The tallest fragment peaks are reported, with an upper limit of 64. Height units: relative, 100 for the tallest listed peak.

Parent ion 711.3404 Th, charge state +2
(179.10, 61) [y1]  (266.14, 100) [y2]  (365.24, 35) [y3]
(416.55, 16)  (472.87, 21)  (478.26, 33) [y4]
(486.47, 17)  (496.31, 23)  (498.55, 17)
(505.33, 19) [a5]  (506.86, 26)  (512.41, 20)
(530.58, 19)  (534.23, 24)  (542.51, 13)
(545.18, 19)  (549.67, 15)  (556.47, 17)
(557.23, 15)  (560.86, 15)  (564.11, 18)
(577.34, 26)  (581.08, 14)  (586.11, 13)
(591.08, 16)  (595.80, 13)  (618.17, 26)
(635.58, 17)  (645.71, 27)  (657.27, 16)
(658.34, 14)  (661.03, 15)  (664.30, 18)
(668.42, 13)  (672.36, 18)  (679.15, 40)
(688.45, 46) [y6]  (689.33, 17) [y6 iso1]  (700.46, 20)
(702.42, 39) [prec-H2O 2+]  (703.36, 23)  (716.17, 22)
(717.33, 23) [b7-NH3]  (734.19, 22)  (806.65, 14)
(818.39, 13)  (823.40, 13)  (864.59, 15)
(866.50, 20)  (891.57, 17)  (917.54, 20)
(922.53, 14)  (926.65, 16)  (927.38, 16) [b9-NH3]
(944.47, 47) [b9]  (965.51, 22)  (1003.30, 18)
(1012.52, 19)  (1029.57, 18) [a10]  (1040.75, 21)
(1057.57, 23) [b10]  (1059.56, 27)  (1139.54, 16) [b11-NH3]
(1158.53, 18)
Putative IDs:
#1 FSPNSSNPIIVSC[+57.0215] - 99%
Theoretical neutral mass: 1420.6657 Da | Bonds covered: 5 of 12 | Species: Homo sapiens | Peptide ends: one end was not made by the enzyme | Stretches of unproven order: F1-N7, P8-I9

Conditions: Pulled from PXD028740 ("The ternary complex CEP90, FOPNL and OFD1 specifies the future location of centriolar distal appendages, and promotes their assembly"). The sample is from Homo sapiens. Recorded for this sample: strain: HEK293 Flp-In T-REx; material: centrosome-nucleus complexes; extract: streptavidin pull-down (BioID). The protein sample was treated with trypsin for digestion. Which instrument and fragmentation? Orbitrap Fusion and CID. Fragment m/z values are accurate only to about 0.5.